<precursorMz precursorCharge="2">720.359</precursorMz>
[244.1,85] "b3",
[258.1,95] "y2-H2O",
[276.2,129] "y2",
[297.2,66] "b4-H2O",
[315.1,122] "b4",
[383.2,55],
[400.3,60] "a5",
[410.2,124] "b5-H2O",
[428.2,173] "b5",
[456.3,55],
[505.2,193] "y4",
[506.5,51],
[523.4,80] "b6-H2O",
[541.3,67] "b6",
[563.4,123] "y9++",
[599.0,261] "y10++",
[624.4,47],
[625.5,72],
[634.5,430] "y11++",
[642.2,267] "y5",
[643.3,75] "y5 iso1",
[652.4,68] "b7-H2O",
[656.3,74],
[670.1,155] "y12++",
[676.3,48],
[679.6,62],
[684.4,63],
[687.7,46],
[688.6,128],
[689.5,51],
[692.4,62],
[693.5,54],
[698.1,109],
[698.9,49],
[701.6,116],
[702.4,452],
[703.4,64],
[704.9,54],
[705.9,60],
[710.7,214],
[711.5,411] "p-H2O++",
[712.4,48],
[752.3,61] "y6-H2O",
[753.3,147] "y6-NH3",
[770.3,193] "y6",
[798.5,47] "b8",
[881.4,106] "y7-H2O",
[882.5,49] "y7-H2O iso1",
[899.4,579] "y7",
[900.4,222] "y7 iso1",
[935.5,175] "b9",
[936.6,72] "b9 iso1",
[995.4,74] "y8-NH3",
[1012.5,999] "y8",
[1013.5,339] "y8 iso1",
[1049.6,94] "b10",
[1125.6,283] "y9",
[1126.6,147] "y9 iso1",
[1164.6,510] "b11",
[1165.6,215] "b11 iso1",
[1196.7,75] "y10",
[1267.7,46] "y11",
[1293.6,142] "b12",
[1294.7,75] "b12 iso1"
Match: TAAAIIEQHNDEK
ID confidence: 0.99
Mods: none; Molecular formula: C60H98N18O23; Monoisotopic mass: 1438.7052 Da; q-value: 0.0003; Source protein: Proline--tRNA ligase 1 (proS1, Q18CD2); Organism: Clostridioides difficile; Observed mass: 1438.703 Da; Stretches of unproven order: none

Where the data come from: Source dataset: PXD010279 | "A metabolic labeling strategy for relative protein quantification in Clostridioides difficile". Species of origin: Clostridioides difficile 630. The study establishes 15N metabolic labeling for relative protein quantification in Clostridioides difficile 630Δerm. Cytosolic proteomes of cells grown in complex medium (BHI) and two minimal media (CDMM, CDCM), harvested in late exponential and early stationary phase in biological triplicates, were spiked with a 15N-labelled heavy standard and compared with label-free quantification (NSAF, LFQ). Enzyme: trypsin. How were the spectra acquired? On LTQ Orbitrap Velos, using CID. Fragment tolerance: 0.5 m/z.